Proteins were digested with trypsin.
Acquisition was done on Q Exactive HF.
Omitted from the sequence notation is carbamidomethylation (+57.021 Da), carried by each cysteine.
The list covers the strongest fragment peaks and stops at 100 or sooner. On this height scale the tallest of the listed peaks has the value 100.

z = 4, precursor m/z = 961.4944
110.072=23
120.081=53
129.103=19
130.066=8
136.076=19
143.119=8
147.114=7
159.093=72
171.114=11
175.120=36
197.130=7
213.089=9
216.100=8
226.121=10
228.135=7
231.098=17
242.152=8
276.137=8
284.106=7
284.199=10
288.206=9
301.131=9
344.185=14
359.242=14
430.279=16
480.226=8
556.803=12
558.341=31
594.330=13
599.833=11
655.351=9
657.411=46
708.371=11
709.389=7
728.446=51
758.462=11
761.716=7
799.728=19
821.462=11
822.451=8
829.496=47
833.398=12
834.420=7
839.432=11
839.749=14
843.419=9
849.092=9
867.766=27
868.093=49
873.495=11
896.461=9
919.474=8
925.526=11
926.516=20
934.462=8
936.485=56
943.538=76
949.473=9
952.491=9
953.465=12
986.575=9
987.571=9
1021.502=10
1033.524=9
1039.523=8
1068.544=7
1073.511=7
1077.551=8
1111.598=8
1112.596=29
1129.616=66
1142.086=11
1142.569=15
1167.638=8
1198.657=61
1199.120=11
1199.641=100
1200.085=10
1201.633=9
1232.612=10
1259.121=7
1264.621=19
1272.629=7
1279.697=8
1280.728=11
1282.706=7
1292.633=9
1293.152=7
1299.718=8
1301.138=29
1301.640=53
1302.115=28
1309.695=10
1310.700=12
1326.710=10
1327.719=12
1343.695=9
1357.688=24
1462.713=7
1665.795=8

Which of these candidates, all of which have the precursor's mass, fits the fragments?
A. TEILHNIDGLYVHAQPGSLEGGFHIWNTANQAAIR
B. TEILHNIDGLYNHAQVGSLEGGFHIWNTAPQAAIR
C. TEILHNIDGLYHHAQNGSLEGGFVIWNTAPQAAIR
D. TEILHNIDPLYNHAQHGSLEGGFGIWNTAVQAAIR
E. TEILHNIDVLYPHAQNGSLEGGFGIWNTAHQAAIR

TEILHNIDPLYNHAQHGSLEGGFGIWNTAVQAAIR, labeled D. Looking at matched b and y ions, we get 13 for A, 12 for B, 12 for C, 27 for D and 11 for E.

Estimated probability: 99%
Marked peaks: y9 = 943.538, imm(W) = 159.093, y10 = 1129.616, b8 = 936.485, imm(F) = 120.081, b24^2+ isotope = 1301.640, y7 = 728.446, b24^3+ isotope = 868.093, y8 = 829.496, y6 = 657.411, y1 = 175.120, y5 = 558.341, b24^2+ = 1301.138, y10-NH3 = 1112.596, b24^3+ = 867.766, b25^2+ = 1357.688, imm(H) = 110.072, y9-NH3 = 926.516, b22^3+ = 799.728, imm(Y) = 136.076, b2 = 231.098, y4 = 430.279, b3 = 344.185, y3 = 359.242, b5 = 594.330, b11 isotope = 1310.700, y10-NH3^2+ = 556.803, b6 = 708.371, y22^2+ = 1142.086, b7 = 821.462, y9-H2O = 925.526, int(GI) = 171.114, b11 = 1309.695, b2-H2O = 213.089, y23-H2O^2+ = 1201.633, b11^2+ = 655.351, b24-NH3^2+ = 1292.633, y2 = 288.206, int(WN) = 301.131, y12 = 1299.718, int(NT) = 216.100, b19^2+ = 1077.551, y10-H2O = 1111.598, int(HNID) = 480.226, int(GI-CO) = 143.119, b20^3+ = 761.716, y24-NH3^2+ = 1259.121, b23^2+ = 1272.629, y12-NH3 = 1282.706, b19-H2O^2+ = 1068.544, int(NI) = 228.135